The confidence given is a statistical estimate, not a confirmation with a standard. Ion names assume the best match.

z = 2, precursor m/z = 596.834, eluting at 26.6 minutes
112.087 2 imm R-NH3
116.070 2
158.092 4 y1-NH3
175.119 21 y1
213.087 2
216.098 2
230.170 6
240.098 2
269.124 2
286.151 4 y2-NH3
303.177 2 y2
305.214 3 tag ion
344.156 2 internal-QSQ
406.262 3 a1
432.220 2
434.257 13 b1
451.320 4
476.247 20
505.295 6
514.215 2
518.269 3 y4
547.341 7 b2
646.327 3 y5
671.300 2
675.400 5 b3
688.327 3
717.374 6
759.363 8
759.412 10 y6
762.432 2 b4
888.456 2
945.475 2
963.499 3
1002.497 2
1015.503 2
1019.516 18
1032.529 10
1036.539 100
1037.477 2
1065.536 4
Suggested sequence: (+304.21)-EIQSQQR, 99%
Modified residues: a TMTpro tag on the N-terminus | Formula: C43[13C]7H86N14[15N]2O17 | Matched intensity: 28% | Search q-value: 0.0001

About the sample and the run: Sample organism: Mus musculus. Experimental condition: material: chondrocytes; extract: total protein (unenriched); fraction: 04. Enzyme used for proteolysis: trypsin. The peptides were measured on Orbitrap Fusion Lumos.